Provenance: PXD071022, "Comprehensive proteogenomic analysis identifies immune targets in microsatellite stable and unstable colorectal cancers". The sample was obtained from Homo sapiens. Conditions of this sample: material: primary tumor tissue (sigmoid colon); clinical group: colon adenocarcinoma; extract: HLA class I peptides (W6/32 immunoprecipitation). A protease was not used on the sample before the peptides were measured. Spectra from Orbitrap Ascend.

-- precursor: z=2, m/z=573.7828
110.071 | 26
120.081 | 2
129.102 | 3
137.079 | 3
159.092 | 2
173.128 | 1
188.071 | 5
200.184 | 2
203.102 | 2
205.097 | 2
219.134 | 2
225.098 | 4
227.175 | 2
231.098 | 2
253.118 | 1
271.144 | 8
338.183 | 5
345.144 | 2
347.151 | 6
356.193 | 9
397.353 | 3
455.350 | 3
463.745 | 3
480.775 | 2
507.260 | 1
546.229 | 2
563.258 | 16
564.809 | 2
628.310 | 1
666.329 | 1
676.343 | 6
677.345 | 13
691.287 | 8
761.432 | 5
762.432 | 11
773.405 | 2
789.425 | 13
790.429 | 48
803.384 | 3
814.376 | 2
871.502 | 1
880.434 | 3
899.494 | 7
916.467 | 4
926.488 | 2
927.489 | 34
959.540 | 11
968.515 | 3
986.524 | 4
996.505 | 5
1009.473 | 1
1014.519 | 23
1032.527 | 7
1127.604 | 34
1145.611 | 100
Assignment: TELHFGEKW [probable, 90%]
Mods: none
Molecular formula: C54H75N13O15
Intensity explained: 10%
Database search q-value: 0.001
Protein match: 1-phosphatidylinositol 4,5-bisphosphate phosphodiesterase gamma-2 (PLCG2, P16885)
Location: 524-532
Measured neutral mass: 1145.551 Da
Order taken from the database: T1-E2, G6-E7
Assignments: 110.071 (imm(H)), 120.081 (imm(F)), 159.092 (imm(W)), 203.102 (a2), 205.097 (y1), 231.098 (b2), 628.310 (b5), 666.329 (y5), 803.384 (y6), 814.376 (b7), 916.467 (y7)
Probable second peptide in the scan: RYQDIIHSI [z=2] - 219.134 (y2), 356.193 (y3), 563.258 (b4), 676.343 (b5), 789.425 (b6), 926.488 (b7)